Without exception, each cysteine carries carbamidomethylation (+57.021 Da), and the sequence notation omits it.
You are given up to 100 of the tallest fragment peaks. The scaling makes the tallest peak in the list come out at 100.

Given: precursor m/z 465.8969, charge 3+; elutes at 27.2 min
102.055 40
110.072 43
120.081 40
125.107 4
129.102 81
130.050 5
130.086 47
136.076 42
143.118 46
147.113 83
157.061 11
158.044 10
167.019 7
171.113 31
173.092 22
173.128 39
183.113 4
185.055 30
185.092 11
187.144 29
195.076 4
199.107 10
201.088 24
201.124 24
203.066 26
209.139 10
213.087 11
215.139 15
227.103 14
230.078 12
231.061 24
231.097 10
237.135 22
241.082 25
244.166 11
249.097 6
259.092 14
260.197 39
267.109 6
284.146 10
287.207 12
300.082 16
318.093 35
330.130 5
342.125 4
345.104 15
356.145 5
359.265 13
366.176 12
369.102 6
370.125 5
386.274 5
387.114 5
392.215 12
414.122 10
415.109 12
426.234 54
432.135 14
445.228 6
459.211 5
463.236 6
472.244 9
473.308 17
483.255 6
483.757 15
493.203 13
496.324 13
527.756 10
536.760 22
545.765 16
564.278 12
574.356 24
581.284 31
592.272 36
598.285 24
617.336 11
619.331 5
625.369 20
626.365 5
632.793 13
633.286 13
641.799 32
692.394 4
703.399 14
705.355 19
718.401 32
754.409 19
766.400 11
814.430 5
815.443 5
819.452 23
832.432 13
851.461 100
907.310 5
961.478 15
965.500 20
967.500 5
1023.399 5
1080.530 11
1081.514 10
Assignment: ISN(+0.98)DNPEEHVLK
Chance of being right: 80%
Could also be: ISNDN(+0.98)PEEHVLK (prob. 20%)
Too few site-determining ions to place the modification firmly.
Protein: Activity-dependent neuroprotector homeobox protein (ADNP, Q9H2P0) | Position in protein: 903-914 | Precursor neutral mass: 1394.669 Da
Interpreted peaks (top candidate):
102.055  imm(E)
110.072  imm(H)
129.102  y1-H2O
130.086  y1-NH3
147.113  y1
173.128  a2
183.113  b2-H2O
201.124  b2
260.197  y2
300.082  internal-SN(+0.98)D-H2O
318.093  internal-SN(+0.98)D
345.104  internal-N(+0.98)DN
356.145  internal-PEE
359.265  y3
366.176  internal-EHV
426.234  y7 2+
432.135  internal-SN(+0.98)DN
483.255  y8 2+
493.203  internal-PEEH
496.324  y4
592.272  internal-PEEHV
598.285  y10 2+
625.369  y5
632.793  y11-H2O 2+
633.286  y11-NH3 2+
641.799  y11 2+
705.355  internal-PEEHVL
754.409  y6
851.461  y7
965.500  y8
1080.530  y9

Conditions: Origin (species): Homo sapiens. Recorded for this sample: method: Q Exactive, LC-MS/MS. Proteolysis was carried out with trypsin. Ions fragmented via HCD.